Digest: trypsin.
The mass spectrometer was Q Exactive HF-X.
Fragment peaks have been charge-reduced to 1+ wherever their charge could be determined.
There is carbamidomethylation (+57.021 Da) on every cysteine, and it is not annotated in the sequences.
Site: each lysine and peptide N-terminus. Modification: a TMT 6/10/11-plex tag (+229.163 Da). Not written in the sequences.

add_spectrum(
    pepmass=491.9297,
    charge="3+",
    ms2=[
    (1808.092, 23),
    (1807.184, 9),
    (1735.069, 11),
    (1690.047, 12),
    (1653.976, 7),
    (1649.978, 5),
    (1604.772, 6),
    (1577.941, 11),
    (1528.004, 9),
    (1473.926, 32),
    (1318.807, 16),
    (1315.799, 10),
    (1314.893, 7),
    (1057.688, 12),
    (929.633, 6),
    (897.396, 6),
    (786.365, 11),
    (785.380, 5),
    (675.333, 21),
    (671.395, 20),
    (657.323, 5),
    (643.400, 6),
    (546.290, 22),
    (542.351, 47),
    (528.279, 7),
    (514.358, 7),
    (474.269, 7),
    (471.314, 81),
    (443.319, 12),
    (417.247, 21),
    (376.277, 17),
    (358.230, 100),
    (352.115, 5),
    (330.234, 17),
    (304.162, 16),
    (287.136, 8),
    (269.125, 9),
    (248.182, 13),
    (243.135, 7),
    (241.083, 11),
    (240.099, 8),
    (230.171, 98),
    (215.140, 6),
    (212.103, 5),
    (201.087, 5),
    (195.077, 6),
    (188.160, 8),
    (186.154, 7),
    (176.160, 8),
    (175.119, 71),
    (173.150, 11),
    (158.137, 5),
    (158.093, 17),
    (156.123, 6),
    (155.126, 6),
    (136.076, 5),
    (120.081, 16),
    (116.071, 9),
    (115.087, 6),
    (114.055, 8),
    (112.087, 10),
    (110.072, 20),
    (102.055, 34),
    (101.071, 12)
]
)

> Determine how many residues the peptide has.
It contains 10 residues.

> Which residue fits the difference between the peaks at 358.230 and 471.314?
gap=113.084; residue=leucine or isoleucine (L/I); residue mass=113.084

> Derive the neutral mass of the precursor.
First m/z − 1.00728, then × 3: 1472.767 Da.

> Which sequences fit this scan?
QLAEQEELER
Estimated confidence: confident
Could also be: none

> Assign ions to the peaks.
101.071 (imm. Q) | 102.055 (imm. E) | 112.087 (imm. R-NH3) | 158.093 (y1-NH3) | 175.119 (y1) | 201.087 (int(AE)) | 215.140 (int(EL-CO)) | 230.171 (cleaved tag) | 243.135 (int(EL)) | 287.136 (y2-NH3) | 304.162 (y2) | 330.234 (a1) | 358.230 (b1) | 417.247 (y3) | 443.319 (a2) | 471.314 (b2) | 514.358 (a3) | 528.279 (y4-H2O) | 542.351 (b3) | 546.290 (y4) | 643.400 (a4) | 657.323 (y5-H2O) | 671.395 (b4) | 675.333 (y5) | 785.380 (y6-H2O) | 786.365 (y6-NH3)

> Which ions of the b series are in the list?
b1, b2, b3 and b4.